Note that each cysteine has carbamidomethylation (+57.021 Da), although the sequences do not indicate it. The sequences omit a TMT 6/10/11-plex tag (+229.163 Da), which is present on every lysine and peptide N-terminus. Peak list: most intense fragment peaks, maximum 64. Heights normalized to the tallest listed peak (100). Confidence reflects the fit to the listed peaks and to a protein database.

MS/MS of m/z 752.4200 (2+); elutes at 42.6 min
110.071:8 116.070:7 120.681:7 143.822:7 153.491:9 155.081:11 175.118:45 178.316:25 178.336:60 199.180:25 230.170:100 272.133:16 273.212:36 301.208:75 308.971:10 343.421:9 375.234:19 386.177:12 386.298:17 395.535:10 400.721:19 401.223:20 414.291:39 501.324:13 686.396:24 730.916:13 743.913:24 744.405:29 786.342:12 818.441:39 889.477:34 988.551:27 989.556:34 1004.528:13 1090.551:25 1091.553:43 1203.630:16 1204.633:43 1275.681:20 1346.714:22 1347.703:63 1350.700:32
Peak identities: 175.118 y(1), 686.396 y(6), 1090.551 y(10), 1203.630 y(11), 301.208 b(1), 414.291 b(2), 501.324 b(3), 818.441 b(6), 889.477 b(7), 988.551 b(8), 272.133 y(2)-NH3, 386.177 y(3)-NH3, 273.212 a(1), 386.298 a(2), 743.913 parent-NH3²⁺, 230.170 tag ion
Likeliest peptide: AISSTEAVLNNR - 99%
Modified residues: only the fixed ones
Precursor mass error: -0.1 ppm

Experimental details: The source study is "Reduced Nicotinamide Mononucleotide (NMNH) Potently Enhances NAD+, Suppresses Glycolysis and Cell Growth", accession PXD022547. Organism: Homo sapiens. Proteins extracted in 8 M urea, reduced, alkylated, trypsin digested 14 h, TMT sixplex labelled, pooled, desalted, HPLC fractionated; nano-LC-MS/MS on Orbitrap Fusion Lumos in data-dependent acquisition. Experimental condition: material: cultured cells. The digest was prepared with trypsin. Tandem mass spectra were obtained on Orbitrap Fusion Lumos by means of HCD fragmentation.